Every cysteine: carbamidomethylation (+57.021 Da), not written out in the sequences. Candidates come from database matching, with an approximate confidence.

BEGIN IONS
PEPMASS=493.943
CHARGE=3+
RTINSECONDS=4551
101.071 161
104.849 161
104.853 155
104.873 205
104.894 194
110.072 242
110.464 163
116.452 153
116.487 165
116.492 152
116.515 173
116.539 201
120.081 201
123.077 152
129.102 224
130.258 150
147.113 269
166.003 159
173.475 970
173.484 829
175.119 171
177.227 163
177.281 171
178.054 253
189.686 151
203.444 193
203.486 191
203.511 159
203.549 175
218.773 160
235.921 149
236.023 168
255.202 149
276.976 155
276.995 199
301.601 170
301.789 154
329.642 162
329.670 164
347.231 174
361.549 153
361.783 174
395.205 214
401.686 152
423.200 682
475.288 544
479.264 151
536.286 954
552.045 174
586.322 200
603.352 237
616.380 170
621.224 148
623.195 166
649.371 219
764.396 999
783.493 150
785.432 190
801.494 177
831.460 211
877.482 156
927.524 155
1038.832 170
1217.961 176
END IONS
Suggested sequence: N[+0.9840]GIHIIDLQQTVK
Match confidence: 95%
Modified residues: deamidation on N1
Chemical formula: C65H110N18O21
Share of listed intensity explained: 38%
Species: Nitratidesulfovibrio vulgaris
Measured neutral mass: 1478.807 Da
Order not shown by the fragments: N1-H4, T11-V12
Fragment ions: 147.113 [y1], 347.231 [y3], 475.288 [y4], 603.352 [y5], 831.460 [y7], 423.200 [b4], 536.286 [b5], 649.371 [b6], 764.396 [b7], 877.482 [b8], 129.102 [y1-H2O], 586.322 [y5-NH3], 927.524 [y8-NH3], 395.205 [a4], 479.264 [internal HIID], 101.071 [Imm-Q], 110.072 [Imm-H]

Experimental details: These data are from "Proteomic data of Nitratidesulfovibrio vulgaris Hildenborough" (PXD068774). In terms of species, the sample is from Nitratidesulfovibrio vulgaris str. Hildenborough. The study examines how the sulfonamide antibiotic sulfamethoxazole (SMX) affects the physiology and proteome of the sulfate-reducing bacterium Nitratidesulfovibrio vulgaris Hildenborough, which transforms SMX anaerobically. Triplicate cultures grown on hydrogen plus acetate with sulfate, with or without 100 µM SMX, and SMX cultures grown with lactate and sulfate were harvested in stationary phase for label-free shotgun proteomics. Recorded for this sample: strain: Hildenborough DSM 644; material: whole cell pellet; treatment: no sulfamethoxazole; dose: 0 µM; medium: hydrogen, acetate, sulfate; time: day 31, late stationary phase; extract: tryptic digest of crude extract. Protease for the digest: trypsin. The fragmentation method was HCD, and the measurements were made on Orbitrap Fusion.